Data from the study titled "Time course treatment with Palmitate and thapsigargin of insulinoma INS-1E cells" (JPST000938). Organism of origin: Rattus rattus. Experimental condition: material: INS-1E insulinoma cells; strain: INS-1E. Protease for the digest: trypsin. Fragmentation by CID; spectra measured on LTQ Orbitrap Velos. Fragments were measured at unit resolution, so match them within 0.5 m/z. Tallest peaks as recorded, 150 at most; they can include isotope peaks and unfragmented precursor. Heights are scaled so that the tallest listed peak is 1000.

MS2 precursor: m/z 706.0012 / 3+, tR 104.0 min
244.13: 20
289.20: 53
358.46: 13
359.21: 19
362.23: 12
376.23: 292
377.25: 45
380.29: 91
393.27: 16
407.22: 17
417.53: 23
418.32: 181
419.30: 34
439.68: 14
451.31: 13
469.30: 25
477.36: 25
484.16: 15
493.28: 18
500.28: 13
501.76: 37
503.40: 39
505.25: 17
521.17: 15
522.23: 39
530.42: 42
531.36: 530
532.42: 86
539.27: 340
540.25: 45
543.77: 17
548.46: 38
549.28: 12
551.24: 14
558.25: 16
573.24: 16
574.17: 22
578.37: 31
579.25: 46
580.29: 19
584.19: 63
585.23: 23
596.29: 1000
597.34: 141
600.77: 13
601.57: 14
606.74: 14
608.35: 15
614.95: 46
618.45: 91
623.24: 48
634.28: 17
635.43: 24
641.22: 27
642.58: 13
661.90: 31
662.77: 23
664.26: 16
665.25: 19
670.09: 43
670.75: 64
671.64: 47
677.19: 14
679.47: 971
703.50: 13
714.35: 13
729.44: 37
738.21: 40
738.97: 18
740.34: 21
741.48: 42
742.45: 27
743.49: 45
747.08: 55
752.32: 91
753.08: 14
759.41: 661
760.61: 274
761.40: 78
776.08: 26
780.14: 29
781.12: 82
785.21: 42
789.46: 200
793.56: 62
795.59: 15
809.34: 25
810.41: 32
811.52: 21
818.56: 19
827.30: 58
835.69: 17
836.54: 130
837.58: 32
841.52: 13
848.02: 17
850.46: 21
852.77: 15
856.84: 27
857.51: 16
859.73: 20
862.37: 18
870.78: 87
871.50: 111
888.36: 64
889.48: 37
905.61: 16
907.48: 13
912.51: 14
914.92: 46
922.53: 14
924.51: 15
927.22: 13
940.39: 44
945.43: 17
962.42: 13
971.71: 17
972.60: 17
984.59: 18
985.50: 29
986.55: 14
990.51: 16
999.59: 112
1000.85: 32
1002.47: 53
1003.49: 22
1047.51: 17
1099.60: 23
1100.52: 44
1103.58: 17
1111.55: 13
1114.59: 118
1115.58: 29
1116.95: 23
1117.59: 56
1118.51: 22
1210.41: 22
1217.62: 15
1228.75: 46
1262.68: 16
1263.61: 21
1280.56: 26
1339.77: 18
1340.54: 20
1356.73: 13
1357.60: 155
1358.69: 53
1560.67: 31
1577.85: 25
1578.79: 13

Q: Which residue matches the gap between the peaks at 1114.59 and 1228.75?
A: The peaks are 114.16 apart, matching asparagine (N) with residue mass 114.04.

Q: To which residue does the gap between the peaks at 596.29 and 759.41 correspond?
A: The distance between the peaks is 163.12, which fits the residue mass of tyrosine (Y), 163.06.

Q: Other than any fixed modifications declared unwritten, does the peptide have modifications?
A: Affirmative: an iTRAQ 8-plex tag on the N-terminus and dioxidation on W4.

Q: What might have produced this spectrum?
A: [iTRAQ8plex]-LISW[Dioxidation]YDNEYGYSNR - 90%

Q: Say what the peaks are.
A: 289.20 y2 | 376.23 y3 | 377.25 y3 isotope | 380.29 y6²⁺ | 418.32 b1 | 419.30 b1 isotope | 501.76 y8²⁺ | 503.40 a2 | 522.23 y4-NH3 | 531.36 b2 | 532.42 b2 isotope | 539.27 y4 | 540.25 y4 isotope | 578.37 y5-H2O | 579.25 y5-NH3 | 580.29 y5-NH3 isotope | 596.29 y5 | 597.34 y5 isotope | 614.95 b7²⁺ | 618.45 b3 | 679.47 b8²⁺ | 752.32 b9-H2O²⁺ or b9-NH3²⁺ | 759.41 y6 | 760.61 y6 isotope | 789.46 b10²⁺ | 793.56 y12²⁺ | 836.54 b4 | 837.58 b4 isotope | 870.78 b11²⁺ | 888.36 y7 | 889.48 y7 isotope | 999.59 b5 | 1002.47 y8 | 1003.49 y8 isotope | 1114.59 b6 | 1115.58 b6 isotope | 1117.59 y9 | 1118.51 y9 isotope | 1228.75 b7 | 1280.56 y10 | 1357.60 b8 | 1358.69 b8 isotope | 1577.85 b10 | 1578.79 b10 isotope

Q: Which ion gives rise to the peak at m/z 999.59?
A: The peak at m/z 999.59 is assigned to b5, which represents the first 5 residues (LISWY), charge 1+.

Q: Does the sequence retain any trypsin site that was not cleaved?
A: No.